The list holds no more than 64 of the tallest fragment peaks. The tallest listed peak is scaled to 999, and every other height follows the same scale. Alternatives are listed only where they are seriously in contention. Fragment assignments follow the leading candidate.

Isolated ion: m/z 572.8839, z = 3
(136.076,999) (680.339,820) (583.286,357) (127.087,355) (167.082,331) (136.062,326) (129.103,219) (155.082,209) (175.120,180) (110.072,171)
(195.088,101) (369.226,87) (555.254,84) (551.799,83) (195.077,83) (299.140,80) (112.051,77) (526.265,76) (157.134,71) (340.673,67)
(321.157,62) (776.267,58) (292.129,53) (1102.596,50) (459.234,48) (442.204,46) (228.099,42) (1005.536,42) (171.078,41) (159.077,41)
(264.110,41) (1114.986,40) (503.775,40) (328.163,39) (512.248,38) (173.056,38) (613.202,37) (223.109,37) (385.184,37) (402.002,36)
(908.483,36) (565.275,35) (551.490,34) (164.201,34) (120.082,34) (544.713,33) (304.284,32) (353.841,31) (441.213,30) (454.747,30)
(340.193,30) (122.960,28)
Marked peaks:
m/z 175.120: y1
m/z 526.265: y4
m/z 583.286: y5
m/z 680.339: y6
m/z 340.673: y6^2+
m/z 321.157: y2-NH3
m/z 565.275: y5-H2O
m/z 299.140: a2
m/z 127.087: PG-CO internal
m/z 155.082: PG internal
m/z 159.077: GT internal
m/z 195.088: GH internal
m/z 110.072: immonium H
m/z 136.076: immonium Y
ID: YYGHSM[Oxidation]S[Phospho]DPGTSYR (low, 60%); or YYGHS[Phospho]M[Oxidation]SDPGTSYR (very low, 25%); or YY[Phospho]GHSM[Oxidation]SDPGTSYR (very low, 5%)
The peaks do not settle the modification site.
Organism: Exaiptasia diaphana; Precursor neutral mass: 1715.630 Da

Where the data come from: Sample from Exaiptasia diaphana. Urea lysis, FASP trypsin/Lys-C digestion, high pH reversed-phase fractionation, TiO2 phosphopeptide enrichment, nanoLC on C18 with Q Exactive HF (DDA) or Orbitrap Fusion Lumos (DIA). Sample conditions: material: whole anemones; extract: TiO2 phosphopeptide enrichment after high pH fractionation. The protease used was trypsin. Fragments with a clear isotope pattern were recalculated as singly charged ions.